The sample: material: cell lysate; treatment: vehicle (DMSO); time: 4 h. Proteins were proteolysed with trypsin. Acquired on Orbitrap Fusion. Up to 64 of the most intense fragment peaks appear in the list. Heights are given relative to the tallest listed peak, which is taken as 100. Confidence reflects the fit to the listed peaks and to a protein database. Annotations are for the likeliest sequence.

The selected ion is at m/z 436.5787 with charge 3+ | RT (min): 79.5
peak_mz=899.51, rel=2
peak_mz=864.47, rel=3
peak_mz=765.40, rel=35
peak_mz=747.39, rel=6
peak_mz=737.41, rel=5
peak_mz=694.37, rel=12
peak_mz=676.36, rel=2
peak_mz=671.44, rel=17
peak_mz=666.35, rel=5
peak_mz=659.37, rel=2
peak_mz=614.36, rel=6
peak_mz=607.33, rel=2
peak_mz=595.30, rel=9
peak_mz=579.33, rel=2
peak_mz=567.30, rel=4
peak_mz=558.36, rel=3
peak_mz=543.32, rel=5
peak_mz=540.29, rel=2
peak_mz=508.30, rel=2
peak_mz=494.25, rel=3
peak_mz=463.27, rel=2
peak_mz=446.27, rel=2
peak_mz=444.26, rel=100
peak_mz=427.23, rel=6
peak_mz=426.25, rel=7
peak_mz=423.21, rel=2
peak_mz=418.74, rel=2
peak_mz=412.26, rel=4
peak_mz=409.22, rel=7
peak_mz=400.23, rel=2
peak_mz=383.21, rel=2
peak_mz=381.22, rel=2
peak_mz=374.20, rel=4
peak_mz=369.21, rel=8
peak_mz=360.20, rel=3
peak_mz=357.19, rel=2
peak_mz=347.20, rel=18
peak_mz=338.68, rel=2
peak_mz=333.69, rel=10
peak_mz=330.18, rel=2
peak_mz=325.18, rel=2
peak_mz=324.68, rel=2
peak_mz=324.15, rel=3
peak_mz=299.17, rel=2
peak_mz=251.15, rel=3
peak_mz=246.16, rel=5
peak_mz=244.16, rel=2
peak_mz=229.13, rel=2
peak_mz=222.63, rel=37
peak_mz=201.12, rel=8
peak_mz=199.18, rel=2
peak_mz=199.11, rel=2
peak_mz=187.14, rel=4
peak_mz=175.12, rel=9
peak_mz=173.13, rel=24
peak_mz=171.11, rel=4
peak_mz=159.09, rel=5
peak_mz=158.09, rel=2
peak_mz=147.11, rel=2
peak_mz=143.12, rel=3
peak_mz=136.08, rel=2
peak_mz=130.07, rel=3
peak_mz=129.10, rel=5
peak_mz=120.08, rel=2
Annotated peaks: 175.12 (y1), 246.16 (y2), 347.20 (y3), 444.26 (y4), 222.63 (y4²⁺), 543.32 (y5), 614.36 (y6), 899.51 (y8), 409.22 (b4), 595.30 (b5), 694.37 (b6), 765.40 (b7), 383.21 (b7²⁺), 864.47 (b8), 567.30 (b11²⁺), 158.09 (y1-NH3), 229.13 (y2-NH3), 330.18 (y3-NH3), 426.25 (y4-H2O), 427.23 (y4-NH3), 299.17 (y6-NH3²⁺), 676.36 (b6-H2O), 338.68 (b6-H2O²⁺), 747.39 (b7-H2O), 374.20 (b7-H2O²⁺), 244.16 (a3), 381.22 (a4), 737.41 (a7), 143.12 (internal VA-CO), 171.11 (internal VA), 199.11 (internal PT), 251.15 (internal IH), 324.15 (internal HW), 357.19 (internal WVA), 423.21 (internal HWV), 494.25 (internal HWVA), 159.09 (immonium W)
Putative peptide: GTIHWVAVPTAR (confidence 0.99)
Molecular formula: C60H94N18O15; Theoretical neutral mass: 1306.7146 Da; Precursor error: -0.3 ppm; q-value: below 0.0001; Species: Enterocloster citroniae; Precursor neutral mass: 1306.714 Da